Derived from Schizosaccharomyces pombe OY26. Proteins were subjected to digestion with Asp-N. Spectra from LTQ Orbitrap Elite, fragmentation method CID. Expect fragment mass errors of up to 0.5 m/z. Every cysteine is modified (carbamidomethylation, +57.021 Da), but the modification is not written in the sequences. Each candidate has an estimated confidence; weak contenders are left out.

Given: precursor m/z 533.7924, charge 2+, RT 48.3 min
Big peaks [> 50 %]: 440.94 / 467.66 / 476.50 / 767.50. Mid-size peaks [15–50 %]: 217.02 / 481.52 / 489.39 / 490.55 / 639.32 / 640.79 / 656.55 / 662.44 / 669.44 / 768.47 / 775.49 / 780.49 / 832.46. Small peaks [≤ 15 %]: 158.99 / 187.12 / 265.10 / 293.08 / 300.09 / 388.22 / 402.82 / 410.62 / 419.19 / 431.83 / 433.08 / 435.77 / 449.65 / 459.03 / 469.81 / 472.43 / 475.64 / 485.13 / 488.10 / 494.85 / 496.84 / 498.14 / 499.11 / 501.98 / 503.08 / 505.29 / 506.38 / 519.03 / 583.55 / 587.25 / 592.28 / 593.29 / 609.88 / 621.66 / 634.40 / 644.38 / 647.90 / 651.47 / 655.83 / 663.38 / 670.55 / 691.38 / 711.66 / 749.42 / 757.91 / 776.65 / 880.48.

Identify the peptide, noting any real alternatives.
- DAIKKIYES - 0.99

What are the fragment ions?
- a2, 158.99
- b2, 187.12
- y2-H2O, 217.02
- b3, 300.09
- y7-H2O 2+, 431.83
- y7 2+, 440.94
- y8 2+, 476.50
- b8 2+, 481.52
- y5, 639.32
- b6-H2O, 651.47
- b6, 669.44
- b6 13C, 670.55
- y6-H2O, 749.42
- y6, 767.50
- y6 13C, 768.47
- b7, 832.46
- y7, 880.48